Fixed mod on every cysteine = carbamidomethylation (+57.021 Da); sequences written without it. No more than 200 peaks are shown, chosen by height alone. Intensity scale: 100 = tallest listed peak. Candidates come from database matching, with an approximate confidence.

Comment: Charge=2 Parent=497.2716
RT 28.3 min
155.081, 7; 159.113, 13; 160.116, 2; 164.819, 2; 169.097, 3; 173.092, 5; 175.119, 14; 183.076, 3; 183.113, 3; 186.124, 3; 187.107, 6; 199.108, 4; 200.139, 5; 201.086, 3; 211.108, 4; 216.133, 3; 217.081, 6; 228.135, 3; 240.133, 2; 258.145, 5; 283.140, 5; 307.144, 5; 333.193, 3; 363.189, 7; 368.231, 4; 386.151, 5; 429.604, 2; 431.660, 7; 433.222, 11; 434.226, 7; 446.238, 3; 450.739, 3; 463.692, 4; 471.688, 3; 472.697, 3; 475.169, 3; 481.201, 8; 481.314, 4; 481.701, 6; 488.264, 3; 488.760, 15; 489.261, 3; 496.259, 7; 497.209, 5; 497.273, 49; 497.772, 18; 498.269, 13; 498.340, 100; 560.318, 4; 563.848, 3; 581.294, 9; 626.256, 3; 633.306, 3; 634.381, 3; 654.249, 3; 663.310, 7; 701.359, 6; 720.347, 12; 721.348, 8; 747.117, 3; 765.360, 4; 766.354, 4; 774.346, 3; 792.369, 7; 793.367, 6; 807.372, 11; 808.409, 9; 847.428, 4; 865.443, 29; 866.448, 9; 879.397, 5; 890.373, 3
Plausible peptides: {"KGNLFASEK": "99%"}
Formula: C44H72N12O14; Precursor error: -0.5 ppm; Bond coverage: 6 of 8; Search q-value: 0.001; Source protein: Tetratricopeptide repeat protein (aq_1989, O67796); Residues: 104-112; Species: Aquifex aeolicus; Residues whose order the peaks leave open: N3-L4, S7-E8
Peak assignments: 363.19 -> y(3), 581.29 -> y(5), 808.41 -> y(7), 865.44 -> y(8), 433.22 -> y(8)++, 186.12 -> b(2), 560.32 -> b(5), 847.43 -> b(8), 258.15 -> y(2)-H2O, 169.10 -> b(2)-NH3, 283.14 -> b(3)-NH3, 701.36 -> b(7)-NH3, 488.26 -> prec-H2O++, 488.76 -> prec-NH3++, 497.27 -> prec++, 446.24 -> int(NLFA), 489.26 -> prec-NH3++ isotope, 497.77 -> prec++ isotope, 498.27 -> prec++ 2nd isotope, 866.45 -> y(8) isotope

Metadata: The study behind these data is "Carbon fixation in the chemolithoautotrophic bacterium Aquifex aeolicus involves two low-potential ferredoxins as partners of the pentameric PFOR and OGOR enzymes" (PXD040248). Organism(s): Aquifex aeolicus. Recorded for this sample: strain: VF5; material: cells; medium: SME mineral medium with thiosulfate under H2/CO2; time: late exponential phase; extract: total protein extract (5% SDS), S-Trap digestion. The sample was digested using trypsin. Acquisition: HCD on Q Exactive.